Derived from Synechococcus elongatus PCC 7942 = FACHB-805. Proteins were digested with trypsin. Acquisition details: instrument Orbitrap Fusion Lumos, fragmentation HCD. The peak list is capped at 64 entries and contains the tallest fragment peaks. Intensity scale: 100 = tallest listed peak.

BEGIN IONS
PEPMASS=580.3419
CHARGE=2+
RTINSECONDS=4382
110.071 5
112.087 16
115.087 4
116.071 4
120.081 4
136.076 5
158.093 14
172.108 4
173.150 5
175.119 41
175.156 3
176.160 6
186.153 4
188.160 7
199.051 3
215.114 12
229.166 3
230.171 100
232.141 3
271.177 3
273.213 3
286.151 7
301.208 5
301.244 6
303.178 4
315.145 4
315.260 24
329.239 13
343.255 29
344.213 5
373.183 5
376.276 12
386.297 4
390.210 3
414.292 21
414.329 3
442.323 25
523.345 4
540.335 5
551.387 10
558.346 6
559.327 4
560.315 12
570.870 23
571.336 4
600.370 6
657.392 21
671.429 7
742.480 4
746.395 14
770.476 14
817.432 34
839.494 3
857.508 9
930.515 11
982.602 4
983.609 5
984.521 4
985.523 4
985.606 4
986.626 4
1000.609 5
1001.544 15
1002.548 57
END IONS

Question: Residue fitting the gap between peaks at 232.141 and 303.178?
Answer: Gap of 71.037 observed, consistent with residue mass 71.037 for alanine (A).

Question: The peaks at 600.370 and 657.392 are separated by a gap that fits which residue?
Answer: Delta = 57.022; match: glycine (G) (residue mass 57.021).

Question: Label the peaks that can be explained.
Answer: 112.087: imm. R-NH3, 158.093: y_1-NH3, 175.119: y_1, 215.114: y_2-NH3, 230.171: intact tag, 232.141: y_2, 286.151: y_3-NH3, 303.178: y_3, 315.145: int. AWG, 315.260: a_1, 343.255: b_1, 373.183: y_4-NH3, 386.297: a_2, 390.210: y_4, 414.292: b_2, 560.315: y_6, 571.336: p-H2O 2+, 600.370: b_3, 657.392: b_4, 742.480: a_5, 746.395: y_7, 770.476: b_5, 817.432: y_8, 839.494: b_6-H2O, 857.508: b_6

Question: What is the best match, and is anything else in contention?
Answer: [TMT6plex]-IAWGLSAGR (0.99)

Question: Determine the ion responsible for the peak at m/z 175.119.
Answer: At m/z 175.119 the ion is y_1, which denotes the last residue (R), charge 1+.

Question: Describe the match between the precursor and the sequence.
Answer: The computed m/z is 580.3429; the error is therefore -1.7 ppm.

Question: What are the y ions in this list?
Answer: y1, y2, y3, y4, y6, y7 and y8.

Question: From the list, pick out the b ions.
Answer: b1, b2, b3, b4, b5 and b6.